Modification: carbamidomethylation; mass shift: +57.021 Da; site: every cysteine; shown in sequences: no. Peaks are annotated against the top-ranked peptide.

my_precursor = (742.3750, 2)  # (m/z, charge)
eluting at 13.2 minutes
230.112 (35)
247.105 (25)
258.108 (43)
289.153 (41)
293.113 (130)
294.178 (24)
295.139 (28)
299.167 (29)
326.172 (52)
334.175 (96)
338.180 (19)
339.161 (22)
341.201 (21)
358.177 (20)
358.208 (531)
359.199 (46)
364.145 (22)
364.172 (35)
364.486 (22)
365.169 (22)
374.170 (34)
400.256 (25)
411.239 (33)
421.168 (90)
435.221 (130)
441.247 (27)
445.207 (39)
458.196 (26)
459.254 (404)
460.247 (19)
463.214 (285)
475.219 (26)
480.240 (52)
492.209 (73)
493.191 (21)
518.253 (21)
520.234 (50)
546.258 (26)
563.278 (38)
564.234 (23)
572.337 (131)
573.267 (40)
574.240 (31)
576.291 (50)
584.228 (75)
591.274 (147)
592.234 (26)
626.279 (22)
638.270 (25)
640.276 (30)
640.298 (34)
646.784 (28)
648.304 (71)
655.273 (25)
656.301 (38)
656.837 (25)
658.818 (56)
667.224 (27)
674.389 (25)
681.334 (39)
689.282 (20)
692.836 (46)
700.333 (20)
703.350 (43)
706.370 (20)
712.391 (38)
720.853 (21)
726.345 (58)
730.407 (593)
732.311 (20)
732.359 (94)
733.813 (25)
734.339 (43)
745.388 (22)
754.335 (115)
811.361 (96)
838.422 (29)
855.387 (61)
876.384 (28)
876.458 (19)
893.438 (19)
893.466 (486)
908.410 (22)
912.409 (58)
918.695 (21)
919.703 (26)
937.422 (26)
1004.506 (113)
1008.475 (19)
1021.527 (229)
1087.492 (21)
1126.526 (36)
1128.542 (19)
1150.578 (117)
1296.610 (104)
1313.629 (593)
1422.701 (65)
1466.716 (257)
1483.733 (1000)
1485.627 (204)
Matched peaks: y3+ +PNK = 358.208; y4+ +T = 459.254; y5+ +L = 572.337; y7+ +GT = 730.407; y8+ +Y = 893.466; y9+ +Q = 1021.527; y10+ +E = 1150.578; y11+ +Y = 1313.629; y12++ +A = 692.836; b3+ +VAY = 334.175; b4+ +E = 463.214; b5+ +Q = 591.274; b6+ +Y = 754.335; b7+ +G = 811.361; b8+ +T = 912.409; b10+ +LT = 1126.526; y4-H2O+ = 441.247; y7-H2O+ = 712.391; y9-NH3+ = 1004.506; y11-NH3+ = 1296.610; y11-H2O++ = 648.304; b4-H2O+ = 445.207; b5-H2O+ = 573.267; b5-NH3+ = 574.240; b9-NH3+ = 1008.475; a4+ = 435.221; a5+ = 563.278; a6+ = 726.345; p+ = 1483.733; EQ-CO internal = 230.112; EQ internal = 258.108; YE internal = 293.113; AYE internal = 364.145; YEQ internal = 421.168; AYEQ internal = 492.209; YEQY internal = 584.228
Peptide: VAYEQYGTLTPNK
Match probability: 99%
Mods: none
Molecular formula: C67H102N16O22
Monoisotopic mass: 1482.7355 Da
Mass error: -0.0 ppm
Intensity explained: 72%
Cleavages seen: 10 of 12
Protein's organism: Akkermansia muciniphila
Measured neutral mass: 1482.735 Da

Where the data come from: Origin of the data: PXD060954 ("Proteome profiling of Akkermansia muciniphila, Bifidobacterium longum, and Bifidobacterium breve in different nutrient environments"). Sample from Akkermansia muciniphila ATCC BAA-835. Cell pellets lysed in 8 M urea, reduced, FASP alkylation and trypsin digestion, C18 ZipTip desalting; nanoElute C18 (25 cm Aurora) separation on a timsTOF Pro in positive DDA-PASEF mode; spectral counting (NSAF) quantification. Digestion protease: trypsin. Spectrometer: timsTOF Pro.